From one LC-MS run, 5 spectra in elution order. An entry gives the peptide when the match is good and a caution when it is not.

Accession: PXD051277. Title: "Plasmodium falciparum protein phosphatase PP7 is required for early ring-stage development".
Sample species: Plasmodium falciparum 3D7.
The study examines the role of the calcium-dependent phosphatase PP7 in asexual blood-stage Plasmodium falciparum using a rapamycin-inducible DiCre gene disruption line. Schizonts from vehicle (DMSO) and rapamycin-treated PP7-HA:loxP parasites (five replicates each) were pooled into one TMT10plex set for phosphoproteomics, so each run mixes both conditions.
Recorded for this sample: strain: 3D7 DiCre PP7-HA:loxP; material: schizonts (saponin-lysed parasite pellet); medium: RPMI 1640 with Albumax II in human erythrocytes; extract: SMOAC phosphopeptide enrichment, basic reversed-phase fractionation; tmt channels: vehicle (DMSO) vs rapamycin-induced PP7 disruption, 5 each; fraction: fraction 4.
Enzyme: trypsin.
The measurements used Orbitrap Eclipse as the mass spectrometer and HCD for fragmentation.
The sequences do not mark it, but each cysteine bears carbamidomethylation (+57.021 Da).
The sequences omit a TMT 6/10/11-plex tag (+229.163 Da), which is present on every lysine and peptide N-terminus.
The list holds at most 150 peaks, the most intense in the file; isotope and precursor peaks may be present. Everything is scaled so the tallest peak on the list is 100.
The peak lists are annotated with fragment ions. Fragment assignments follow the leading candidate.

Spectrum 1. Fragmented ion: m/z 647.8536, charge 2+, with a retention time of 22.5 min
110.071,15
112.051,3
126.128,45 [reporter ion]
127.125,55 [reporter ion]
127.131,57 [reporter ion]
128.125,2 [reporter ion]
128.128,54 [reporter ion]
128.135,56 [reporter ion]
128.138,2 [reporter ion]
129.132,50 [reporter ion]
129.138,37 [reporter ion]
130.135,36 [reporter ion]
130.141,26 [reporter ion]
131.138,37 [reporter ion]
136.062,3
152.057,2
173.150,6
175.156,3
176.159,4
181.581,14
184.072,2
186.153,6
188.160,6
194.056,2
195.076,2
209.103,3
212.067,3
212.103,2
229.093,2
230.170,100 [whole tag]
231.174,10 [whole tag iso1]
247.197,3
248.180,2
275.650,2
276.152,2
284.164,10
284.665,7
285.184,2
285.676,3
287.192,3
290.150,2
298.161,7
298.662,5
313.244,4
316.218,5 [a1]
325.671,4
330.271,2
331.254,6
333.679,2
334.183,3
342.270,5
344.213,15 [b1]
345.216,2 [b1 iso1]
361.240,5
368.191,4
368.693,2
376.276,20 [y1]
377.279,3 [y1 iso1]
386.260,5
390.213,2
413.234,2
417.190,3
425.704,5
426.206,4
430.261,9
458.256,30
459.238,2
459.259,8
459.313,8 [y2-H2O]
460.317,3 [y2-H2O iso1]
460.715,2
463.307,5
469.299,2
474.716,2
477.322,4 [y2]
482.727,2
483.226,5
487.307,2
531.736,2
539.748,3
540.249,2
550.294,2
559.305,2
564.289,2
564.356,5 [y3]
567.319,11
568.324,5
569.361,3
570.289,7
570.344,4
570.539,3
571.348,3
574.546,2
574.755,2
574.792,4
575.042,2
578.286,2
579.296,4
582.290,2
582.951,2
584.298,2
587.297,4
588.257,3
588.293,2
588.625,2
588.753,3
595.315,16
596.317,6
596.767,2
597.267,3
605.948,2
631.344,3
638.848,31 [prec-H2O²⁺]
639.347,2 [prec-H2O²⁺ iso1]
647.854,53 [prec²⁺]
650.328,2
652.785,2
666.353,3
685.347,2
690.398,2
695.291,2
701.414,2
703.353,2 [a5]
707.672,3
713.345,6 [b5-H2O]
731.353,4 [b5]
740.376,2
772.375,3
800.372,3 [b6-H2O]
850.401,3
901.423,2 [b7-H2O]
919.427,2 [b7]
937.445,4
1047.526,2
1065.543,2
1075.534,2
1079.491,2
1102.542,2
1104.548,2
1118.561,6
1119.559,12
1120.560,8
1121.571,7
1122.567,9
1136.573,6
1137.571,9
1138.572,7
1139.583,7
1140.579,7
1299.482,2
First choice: NESNGSTK
Confidence: 0.25

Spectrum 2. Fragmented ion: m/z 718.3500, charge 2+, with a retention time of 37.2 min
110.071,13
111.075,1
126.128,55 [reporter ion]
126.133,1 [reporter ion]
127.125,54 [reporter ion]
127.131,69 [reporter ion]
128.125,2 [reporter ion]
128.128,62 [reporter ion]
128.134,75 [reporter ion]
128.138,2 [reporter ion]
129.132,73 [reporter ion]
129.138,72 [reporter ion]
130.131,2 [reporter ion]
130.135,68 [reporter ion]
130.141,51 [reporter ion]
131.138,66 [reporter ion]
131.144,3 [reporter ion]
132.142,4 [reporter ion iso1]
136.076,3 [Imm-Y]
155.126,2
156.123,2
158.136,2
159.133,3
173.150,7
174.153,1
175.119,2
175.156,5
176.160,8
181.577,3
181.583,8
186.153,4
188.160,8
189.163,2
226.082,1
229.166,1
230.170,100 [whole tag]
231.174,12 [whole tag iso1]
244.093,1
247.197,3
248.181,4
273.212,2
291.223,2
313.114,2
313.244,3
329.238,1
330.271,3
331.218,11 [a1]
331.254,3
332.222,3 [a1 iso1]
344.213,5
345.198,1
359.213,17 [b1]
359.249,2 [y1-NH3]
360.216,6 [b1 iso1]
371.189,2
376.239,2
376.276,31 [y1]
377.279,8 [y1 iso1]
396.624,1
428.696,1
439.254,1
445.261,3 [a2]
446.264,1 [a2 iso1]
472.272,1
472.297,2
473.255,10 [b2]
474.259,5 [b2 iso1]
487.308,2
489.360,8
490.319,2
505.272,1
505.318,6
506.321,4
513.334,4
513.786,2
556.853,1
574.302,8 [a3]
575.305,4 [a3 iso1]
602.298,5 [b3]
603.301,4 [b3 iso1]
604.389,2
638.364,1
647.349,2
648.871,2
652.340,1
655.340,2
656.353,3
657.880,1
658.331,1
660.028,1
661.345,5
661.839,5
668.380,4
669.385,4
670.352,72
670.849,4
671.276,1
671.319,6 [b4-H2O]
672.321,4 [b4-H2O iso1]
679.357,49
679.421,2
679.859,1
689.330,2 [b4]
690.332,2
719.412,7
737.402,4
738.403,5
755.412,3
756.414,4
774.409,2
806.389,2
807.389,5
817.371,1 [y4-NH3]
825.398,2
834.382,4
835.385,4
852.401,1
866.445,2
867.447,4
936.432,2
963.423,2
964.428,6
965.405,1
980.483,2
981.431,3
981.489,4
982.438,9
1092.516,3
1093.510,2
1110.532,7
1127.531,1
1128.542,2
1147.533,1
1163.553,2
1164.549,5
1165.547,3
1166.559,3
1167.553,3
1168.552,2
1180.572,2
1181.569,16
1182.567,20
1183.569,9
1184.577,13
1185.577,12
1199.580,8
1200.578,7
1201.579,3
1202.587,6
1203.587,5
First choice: ENESQY(+79.97)K
Confidence: 0.50
Also possible: ENET(+79.97)FEK at M+1 (prob. 0.05)

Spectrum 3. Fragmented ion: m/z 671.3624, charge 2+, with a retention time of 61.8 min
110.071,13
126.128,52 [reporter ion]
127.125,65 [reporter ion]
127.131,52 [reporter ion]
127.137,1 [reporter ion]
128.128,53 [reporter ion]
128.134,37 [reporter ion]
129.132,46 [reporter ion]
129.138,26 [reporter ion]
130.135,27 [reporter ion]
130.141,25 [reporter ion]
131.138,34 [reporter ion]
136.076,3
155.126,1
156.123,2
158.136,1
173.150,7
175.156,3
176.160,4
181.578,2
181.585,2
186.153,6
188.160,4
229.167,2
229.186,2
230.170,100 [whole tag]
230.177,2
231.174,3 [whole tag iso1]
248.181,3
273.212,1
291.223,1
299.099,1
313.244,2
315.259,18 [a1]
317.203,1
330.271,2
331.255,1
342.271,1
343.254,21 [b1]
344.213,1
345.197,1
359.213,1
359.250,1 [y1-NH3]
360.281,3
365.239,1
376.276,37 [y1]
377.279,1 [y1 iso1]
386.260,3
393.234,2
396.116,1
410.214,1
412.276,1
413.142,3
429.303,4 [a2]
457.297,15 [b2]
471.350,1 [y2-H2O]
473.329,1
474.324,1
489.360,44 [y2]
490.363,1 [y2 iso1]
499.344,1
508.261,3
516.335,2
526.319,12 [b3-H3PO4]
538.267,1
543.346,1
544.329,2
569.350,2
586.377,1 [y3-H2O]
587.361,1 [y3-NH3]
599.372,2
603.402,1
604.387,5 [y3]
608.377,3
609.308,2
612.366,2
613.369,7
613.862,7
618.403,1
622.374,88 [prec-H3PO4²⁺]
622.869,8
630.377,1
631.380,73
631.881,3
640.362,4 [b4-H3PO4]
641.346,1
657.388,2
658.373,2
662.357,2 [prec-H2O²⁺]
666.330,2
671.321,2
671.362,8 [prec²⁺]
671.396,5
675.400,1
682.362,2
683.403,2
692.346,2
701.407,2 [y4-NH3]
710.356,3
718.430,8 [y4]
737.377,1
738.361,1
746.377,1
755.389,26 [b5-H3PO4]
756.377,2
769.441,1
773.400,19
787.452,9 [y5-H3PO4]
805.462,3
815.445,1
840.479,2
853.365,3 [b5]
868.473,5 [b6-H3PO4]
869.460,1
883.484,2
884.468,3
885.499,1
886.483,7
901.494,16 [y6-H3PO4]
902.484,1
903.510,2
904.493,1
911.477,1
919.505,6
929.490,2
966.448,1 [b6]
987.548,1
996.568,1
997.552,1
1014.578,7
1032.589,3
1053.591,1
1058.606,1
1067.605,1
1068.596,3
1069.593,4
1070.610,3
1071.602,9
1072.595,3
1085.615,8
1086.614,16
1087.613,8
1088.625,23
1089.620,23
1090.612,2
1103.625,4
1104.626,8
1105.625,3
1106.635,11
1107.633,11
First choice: LNS(+79.97)NDIK
Confidence: 0.95
Calculated mass: 1340.7107 Da; Mass error: -0.3 ppm; Share of listed intensity explained: 66%; Bond coverage: 6 of 6; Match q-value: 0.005

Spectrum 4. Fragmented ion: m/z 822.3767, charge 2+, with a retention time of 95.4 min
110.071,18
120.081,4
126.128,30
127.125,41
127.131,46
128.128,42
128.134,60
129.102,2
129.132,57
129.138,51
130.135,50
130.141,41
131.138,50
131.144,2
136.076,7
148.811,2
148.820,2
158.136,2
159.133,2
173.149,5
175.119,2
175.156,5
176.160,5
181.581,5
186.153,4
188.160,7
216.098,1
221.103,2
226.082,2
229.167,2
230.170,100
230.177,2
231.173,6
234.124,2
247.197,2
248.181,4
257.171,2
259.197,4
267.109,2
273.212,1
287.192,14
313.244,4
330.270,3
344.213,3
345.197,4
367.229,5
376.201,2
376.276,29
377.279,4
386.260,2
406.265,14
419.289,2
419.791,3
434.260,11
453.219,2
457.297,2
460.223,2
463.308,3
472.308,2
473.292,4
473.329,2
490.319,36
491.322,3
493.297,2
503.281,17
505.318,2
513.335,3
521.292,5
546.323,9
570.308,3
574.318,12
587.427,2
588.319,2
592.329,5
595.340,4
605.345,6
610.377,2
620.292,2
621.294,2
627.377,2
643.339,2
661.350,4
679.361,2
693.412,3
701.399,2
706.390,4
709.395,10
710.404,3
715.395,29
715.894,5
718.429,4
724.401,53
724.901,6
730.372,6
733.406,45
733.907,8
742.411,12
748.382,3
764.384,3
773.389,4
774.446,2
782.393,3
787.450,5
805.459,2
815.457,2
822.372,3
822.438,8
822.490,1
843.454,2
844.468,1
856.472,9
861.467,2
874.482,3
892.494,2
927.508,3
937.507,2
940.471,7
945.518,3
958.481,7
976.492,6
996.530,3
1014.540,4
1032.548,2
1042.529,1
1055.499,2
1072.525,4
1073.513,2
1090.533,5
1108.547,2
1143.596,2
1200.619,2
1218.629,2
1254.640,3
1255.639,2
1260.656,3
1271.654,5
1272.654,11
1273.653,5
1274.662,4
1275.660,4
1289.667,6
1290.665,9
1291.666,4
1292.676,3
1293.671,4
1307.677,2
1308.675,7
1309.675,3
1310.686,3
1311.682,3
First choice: unknown

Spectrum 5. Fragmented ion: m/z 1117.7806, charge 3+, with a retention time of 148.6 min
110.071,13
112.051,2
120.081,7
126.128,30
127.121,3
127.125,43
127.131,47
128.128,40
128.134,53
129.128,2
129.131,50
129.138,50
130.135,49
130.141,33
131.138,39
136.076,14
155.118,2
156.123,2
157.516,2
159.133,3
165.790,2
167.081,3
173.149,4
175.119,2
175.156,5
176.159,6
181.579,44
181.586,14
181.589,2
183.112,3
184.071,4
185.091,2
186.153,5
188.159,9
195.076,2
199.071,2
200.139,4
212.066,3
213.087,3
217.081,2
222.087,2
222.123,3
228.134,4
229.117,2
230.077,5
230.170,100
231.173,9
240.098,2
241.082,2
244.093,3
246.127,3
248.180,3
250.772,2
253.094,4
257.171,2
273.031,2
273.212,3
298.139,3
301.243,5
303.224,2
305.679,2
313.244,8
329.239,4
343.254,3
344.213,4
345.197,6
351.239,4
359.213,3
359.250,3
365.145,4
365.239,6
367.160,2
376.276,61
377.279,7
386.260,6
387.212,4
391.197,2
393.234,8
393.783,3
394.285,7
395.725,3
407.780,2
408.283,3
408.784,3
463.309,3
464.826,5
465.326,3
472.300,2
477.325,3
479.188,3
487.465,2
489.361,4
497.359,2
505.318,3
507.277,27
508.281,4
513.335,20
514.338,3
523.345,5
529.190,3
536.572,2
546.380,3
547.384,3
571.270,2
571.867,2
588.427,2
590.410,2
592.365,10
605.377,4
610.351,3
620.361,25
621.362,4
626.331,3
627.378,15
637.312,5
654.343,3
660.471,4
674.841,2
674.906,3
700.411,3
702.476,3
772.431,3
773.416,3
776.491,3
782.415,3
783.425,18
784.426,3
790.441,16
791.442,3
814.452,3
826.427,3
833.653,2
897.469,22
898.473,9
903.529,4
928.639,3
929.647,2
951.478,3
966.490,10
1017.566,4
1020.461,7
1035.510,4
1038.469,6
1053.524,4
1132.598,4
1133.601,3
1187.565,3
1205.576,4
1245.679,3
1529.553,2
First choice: no reliable match